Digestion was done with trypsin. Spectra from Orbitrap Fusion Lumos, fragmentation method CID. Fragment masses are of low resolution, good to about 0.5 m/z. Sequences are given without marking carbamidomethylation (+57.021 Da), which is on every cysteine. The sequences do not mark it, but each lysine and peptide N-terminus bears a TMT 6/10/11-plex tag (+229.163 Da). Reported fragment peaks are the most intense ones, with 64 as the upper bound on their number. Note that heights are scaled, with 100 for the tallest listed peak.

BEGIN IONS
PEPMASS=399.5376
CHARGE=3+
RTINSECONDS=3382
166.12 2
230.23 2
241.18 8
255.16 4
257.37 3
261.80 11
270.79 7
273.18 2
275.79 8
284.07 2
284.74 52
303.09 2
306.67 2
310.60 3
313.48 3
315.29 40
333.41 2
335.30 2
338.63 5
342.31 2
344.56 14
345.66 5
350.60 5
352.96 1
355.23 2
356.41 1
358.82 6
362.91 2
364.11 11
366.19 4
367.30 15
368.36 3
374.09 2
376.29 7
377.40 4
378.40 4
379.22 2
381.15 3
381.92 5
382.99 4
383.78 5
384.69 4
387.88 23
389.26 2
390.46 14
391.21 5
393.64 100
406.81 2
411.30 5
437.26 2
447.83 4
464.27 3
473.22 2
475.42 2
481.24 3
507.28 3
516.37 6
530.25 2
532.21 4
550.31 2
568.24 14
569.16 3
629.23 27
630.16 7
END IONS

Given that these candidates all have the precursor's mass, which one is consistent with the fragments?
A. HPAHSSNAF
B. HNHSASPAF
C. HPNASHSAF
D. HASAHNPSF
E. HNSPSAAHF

It is E, HNSPSAAHF. b and y ions matched: 5 for A, 7 for B, 8 for C, 6 for D and 16 for E.

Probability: 0.99
Fragment ions: 284.74 b3++ | 315.29 y6++ | 344.56 b8+++ | 367.30 b1 | 368.36 b1 M+1 | 393.64 p-H2O+++ | 481.24 b2 | 532.21 y5 | 568.24 b3 | 569.16 b3 M+1 | 629.23 y6 | 630.16 y6 M+1